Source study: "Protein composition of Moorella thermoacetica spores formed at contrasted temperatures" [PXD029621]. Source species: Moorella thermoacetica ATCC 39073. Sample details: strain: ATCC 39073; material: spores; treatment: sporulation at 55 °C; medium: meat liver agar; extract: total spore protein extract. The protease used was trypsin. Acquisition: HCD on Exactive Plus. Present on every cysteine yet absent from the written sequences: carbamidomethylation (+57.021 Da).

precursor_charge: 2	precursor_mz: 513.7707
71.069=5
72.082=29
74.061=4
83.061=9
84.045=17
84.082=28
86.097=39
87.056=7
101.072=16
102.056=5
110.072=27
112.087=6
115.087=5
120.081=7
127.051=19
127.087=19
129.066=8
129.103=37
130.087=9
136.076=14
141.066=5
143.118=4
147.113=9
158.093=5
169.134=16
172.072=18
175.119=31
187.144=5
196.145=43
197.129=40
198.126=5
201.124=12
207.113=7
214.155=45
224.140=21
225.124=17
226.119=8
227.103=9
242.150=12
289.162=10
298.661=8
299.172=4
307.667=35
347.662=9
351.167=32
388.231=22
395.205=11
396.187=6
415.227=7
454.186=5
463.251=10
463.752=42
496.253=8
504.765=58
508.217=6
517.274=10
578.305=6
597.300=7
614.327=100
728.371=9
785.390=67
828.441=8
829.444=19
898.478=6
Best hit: QLGNPEVNR
Reliability: 0.99
Could also be: none found
Modified residues: none; Elemental formula: C42H71N15O15; Error: +1.4 ppm; Cleavages seen: 8 of 8; Order not shown by the fragments: none
Labelled peaks: 72.082 -> Imm-V | 84.045 -> Imm-E-H2O | 86.097 -> Imm-L/I | 87.056 -> Imm-N | 101.072 -> a1 | 102.056 -> Imm-E | 112.087 -> Imm-R-NH3 | 158.093 -> y1-NH3 | 172.072 -> internal GN | 175.119 -> y1 | 214.155 -> a2 | 224.140 -> b2-H2O | 225.124 -> b2-NH3 | 227.103 -> internal PE | 242.150 -> b2 | 289.162 -> y2 | 298.661 -> y5-H2O++ | 299.172 -> b3 | 307.667 -> y5++ | 388.231 -> y3 | 395.205 -> b4-H2O | 396.187 -> b4-NH3 | 504.765 -> precursor-H2O++ | 517.274 -> y4 | 597.300 -> y5-NH3 | 614.327 -> y5 | 728.371 -> y6 | 785.390 -> y7 | 898.478 -> y8